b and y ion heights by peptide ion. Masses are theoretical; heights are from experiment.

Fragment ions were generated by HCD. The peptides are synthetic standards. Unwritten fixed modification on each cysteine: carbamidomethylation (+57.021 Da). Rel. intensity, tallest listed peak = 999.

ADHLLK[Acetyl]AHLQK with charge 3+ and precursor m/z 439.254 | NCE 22
147.113 294 y1+
187.071 176 b2+
263.161 147 y4++
275.171 59 y2+
324.130 500 b3+
360.706 176 b6++
383.732 118 y6++
388.255 147 y3+
437.214 294 b4+
440.274 793 y7++
464.754 470 b8++
496.816 999 y8++
521.296 206 b9++
525.314 206 y4+
550.298 147 b5+
565.346 999 y9++
585.325 793 b10++
596.352 294 y5+
622.859 176 y10++
720.404 59 b6+
766.457 59 y6+
791.441 59 b7+

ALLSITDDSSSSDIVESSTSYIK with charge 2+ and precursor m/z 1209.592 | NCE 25
147.113 106 y1+
185.128 170 b2+
260.197 149 y2+
298.213 170 b3+
385.245 404 b4+
423.260 128 y3+
498.329 128 b5+
510.292 191 y4+
599.376 149 b6+
611.340 149 y5+
698.372 255 y6+
714.403 106 b7+
785.404 574 y7+
829.430 191 b8+
914.447 872 y8+
916.462 149 b9+
960.931 85 y18++
1013.515 786 y9+
1017.474 191 y19++
1060.990 255 y20++
1117.531 468 y21++
1126.599 149 y10+
1241.626 276 y11+
1292.585 191 b13+
1328.658 425 y12+
1405.669 170 b14+
1415.690 425 y13+
1502.722 531 y14+
1504.738 170 b15+
1589.754 383 y15+
1633.780 64 b16+
1704.781 425 y16+
1819.808 425 y17+
1920.856 999 y18+

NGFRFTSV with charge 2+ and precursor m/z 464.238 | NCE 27
118.086 749 y1+
172.072 260 b2+
205.118 999 y2+
306.166 40 y3+
319.140 110 b3+
362.182 40 b6++
405.698 30 b7++
407.216 10 y7++
453.234 20 y4+
475.241 150 b4+
609.336 480 y5+
622.310 120 b5+
723.357 599 b6+
756.404 549 y6+
810.389 579 b7+
813.425 689 y7+

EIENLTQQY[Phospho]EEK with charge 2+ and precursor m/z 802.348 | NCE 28
147.113 60 y1+
243.134 160 b2+
276.155 60 y2+
372.177 60 b3+
405.198 60 y3+
486.219 120 b4+
503.200 50 y7++
559.742 20 y8++
599.304 100 b5+
616.763 40 y9++
648.228 230 y4+
681.285 40 y10++
700.351 10 b6+
776.286 230 y5+
904.345 80 y6+
1005.392 999 y7+
1118.477 260 y8+
1232.520 310 y9+
1361.562 160 y10+

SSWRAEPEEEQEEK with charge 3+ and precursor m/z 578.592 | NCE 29
147.113 80 y1+
175.071 260 b2+
259.130 10 b4++
276.155 110 y2+
294.648 10 b5++
359.169 120 b6++
405.198 70 y3+
407.696 110 b7++
472.217 70 b8++
509.222 759 y8++
517.252 100 b4+
533.257 120 y4+
536.738 30 b9++
588.289 110 b5+
662.299 230 y5+
687.313 60 y11++
717.331 999 b6+
780.352 639 y12++
791.342 500 y6+
814.384 10 b7+
823.868 140 y13++
920.384 200 y7+
943.427 150 b8+
1017.437 360 y8+
1072.469 40 b9+

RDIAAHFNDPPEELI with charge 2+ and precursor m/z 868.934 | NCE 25
245.186 40 y2+
272.135 20 b2+
456.257 40 b4+
520.749 40 b9++
527.294 90 b5+
569.275 70 b10++
600.324 60 y5+
664.353 110 b6+
682.323 160 b12++
697.377 879 y6+
746.844 579 b13++
803.386 539 b14++
811.421 90 b7+
812.404 70 y7+
925.464 100 b8+
926.447 40 y8+
1040.491 999 b9+
1073.515 30 y9+
1137.544 40 b10+
1210.574 50 y10+

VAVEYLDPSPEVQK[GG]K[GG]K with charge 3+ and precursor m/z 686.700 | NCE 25
147.113 40 y1+
171.113 300 b2+
270.181 130 b3+
399.224 100 b4+
542.809 260 y7++
562.287 70 b5+
586.325 30 y8++
631.389 30 y3+
634.852 999 y9++
692.365 430 y10++
748.907 350 y11++
790.398 80 b7+
830.439 639 y12++
894.960 609 y13++
944.494 370 y14++
980.013 200 y15++
1084.611 120 y7+
1268.696 150 y9+
1383.723 40 y10+

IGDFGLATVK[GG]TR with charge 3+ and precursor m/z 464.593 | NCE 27
171.113 150 b2+
175.119 60 y1+
259.656 30 y3++
276.167 280 y2+
286.140 110 b3+
309.190 140 y4++
359.714 140 y5++
395.233 80 y6++
433.208 50 b4+
451.775 20 y7++
480.285 50 y8++
490.230 400 b5+
518.305 999 y3+
553.819 70 y9++
603.314 200 b6+
611.333 40 y10++
617.373 679 y4+
639.844 140 y11++
674.351 90 b7+
718.421 889 y5+
775.398 30 b8+
789.458 779 y6+
902.542 80 y7+
959.563 150 y8+

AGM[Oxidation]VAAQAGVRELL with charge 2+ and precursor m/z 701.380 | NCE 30
129.066 10 b2+
132.102 50 y1+
245.186 20 y2+
276.101 799 b3+
375.170 260 b4+
446.207 290 b5+
514.769 60 b11++
517.244 150 b6+
530.330 250 y4+
579.290 100 b12++
629.398 80 y5+
645.302 70 b7+
686.420 509 y6+
716.340 60 b8+
757.457 539 y7+
773.361 30 b9+
885.515 529 y8+
956.552 939 y9+
1027.589 999 y10+
1126.658 310 y11+
1157.573 70 b12+